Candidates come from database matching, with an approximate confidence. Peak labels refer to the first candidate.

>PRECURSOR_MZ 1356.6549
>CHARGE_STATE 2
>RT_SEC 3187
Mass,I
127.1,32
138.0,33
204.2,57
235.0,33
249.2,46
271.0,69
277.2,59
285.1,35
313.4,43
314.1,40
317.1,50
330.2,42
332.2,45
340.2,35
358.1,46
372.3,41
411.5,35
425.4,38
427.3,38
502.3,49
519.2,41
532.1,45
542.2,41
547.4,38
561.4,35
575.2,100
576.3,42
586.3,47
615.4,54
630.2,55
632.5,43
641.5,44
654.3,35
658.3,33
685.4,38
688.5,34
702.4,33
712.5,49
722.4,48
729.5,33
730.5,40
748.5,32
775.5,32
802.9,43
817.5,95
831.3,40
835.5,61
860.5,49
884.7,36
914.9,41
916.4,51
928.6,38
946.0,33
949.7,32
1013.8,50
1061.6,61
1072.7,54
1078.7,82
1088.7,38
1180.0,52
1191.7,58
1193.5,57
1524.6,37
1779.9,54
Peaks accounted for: {"204.2": "y(2) +GK", "332.2": "y(3) +Q", "575.2": "y(5) +NE", "722.4": "y(6) +F", "835.5": "y(7) +L", "1078.7": "y(9) +EN", "1191.7": "y(10) +L", "1779.9": "y(16)", "277.2": "b(2) +LY", "547.4": "b(5) +VGN", "729.5": "b(7)-H2O", "249.2": "a(2)", "576.3": "y(5) 13C"}
Plausible peptides:
1) LYVGNLSWGVDDMALENLFNEQGK - 0.90
Formula: C121H182N30O39S; Calculated monoisotopic mass: 2711.2901 Da; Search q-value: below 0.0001; Precursor neutral mass: 2711.295 Da; Order taken from the database: L1-Y2, V3-N5, L6-W8, G9-A14, E16-N17, N20-E21, G23-K24

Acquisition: Organism(s): Arabidopsis thaliana. Recorded for this sample: treatment: CLE45 peptide; material: roots; dose: 20 nM; time: 3 h treatment; extract: anti-GFP immunoprecipitate, gel lane 15-250 kDa. Proteolysis: trypsin. Mass spectrometer used: Orbitrap Fusion. Fragment m/z values are accurate only to about 0.5.